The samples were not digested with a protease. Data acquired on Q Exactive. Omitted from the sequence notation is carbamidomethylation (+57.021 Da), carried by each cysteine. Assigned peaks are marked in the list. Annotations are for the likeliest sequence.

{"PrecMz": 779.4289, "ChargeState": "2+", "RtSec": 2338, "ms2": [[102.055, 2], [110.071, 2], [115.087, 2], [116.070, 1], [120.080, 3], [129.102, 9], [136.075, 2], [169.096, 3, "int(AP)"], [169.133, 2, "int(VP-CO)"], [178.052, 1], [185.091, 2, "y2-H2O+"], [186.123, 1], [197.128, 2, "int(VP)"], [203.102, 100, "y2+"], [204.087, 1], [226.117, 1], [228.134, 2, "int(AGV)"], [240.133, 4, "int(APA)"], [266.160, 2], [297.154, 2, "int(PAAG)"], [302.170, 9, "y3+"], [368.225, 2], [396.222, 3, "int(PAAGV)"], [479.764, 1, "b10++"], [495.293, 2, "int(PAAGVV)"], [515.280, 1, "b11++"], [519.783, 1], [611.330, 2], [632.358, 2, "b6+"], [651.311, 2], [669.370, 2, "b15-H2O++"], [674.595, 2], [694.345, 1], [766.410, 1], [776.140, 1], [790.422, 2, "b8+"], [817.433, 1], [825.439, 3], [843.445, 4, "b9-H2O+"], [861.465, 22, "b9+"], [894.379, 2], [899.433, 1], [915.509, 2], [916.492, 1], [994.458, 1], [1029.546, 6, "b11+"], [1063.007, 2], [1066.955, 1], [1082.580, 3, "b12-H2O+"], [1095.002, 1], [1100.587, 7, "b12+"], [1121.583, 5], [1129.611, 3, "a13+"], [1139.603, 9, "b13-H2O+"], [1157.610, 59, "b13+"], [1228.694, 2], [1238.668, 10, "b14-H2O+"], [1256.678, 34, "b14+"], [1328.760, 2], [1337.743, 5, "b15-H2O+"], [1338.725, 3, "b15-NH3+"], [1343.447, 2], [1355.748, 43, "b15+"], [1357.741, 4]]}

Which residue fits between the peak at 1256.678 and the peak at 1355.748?
Gap: 99.070 | Match: valine (V) | Residue mass: 99.068

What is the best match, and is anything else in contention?
KTTTLSGTAPAAGVVPS
Probability correct: 0.99